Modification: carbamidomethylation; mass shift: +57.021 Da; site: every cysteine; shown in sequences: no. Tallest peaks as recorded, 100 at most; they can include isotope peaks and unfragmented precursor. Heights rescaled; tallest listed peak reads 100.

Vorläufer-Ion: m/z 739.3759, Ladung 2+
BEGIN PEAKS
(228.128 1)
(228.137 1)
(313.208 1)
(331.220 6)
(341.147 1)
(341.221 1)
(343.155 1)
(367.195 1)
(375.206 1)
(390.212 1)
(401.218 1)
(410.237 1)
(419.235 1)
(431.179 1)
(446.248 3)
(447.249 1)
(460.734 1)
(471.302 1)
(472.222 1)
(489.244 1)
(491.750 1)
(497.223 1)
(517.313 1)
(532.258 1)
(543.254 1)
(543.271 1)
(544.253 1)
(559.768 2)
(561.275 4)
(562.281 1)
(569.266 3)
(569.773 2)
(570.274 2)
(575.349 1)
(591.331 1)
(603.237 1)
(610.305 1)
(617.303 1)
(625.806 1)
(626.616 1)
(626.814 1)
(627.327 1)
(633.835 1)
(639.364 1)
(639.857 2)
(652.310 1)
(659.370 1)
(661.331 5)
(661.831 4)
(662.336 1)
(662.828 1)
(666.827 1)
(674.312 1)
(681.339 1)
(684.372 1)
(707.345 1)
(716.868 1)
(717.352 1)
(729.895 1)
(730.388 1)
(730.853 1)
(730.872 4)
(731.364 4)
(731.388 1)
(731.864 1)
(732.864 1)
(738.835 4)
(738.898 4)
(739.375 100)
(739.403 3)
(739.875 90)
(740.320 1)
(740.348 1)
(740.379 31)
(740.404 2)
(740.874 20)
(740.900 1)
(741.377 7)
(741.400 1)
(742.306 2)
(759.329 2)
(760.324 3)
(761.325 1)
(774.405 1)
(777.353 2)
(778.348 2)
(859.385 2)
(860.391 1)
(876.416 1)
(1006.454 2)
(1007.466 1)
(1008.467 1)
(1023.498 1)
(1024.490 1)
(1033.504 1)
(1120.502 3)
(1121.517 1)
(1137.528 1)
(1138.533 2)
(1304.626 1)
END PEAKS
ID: GVAINFVTDDDRR - firm
Elemental formula: C62H100N20O22 | Monoisotopic mass: 1476.7321 Da | Mass error: +3.5 ppm | Matched intensity: 78% | Backbone bonds with an ion: 10 of 12 | Precursor neutral mass: 1476.737 Da
Interpreted peaks: b3 = 228.137; y2-H2O = 313.208; y2 = 331.220; b4 = 341.221; internal INF = 375.206; internal VTDD = 431.179; y3 = 446.248; y3 isotope = 447.249; y4-H2O = 543.271; y4-NH3 = 544.253; y4 = 561.275; y4 isotope = 562.281; y9 2+ = 569.266; y10-NH3 2+ = 617.303; y10 2+ = 625.806; b12 2+ = 652.310; y11 2+ = 661.331; y11 2+ isotope = 661.831; y11 2+ 2nd isotope = 662.336; b7-NH3 = 684.372; p-NH3 2+ = 730.853; p 2+ = 739.375; p 2+ isotope = 739.875; p 2+ 2nd isotope = 740.379; p 2+ 3rd isotope = 740.874; y6-H2O = 759.329; y6-NH3 = 760.324; y6-NH3 isotope = 761.325; y6 = 777.353; y7-NH3 = 859.385; y7-NH3 isotope = 860.391; y7 = 876.416; y8-NH3 = 1006.454; y8-NH3 isotope = 1007.466; y8-NH3 2nd isotope = 1008.467; y8 = 1023.498; y9-NH3 = 1120.502; y9 = 1137.528; y9 isotope = 1138.533; y11-NH3 = 1304.626

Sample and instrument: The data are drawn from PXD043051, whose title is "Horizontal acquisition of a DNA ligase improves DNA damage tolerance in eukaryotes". Origin (species): Adineta vaga. Sample conditions: material: whole animal soluble protein extract. Cleaved with trypsin. Acquired on timsTOF Pro.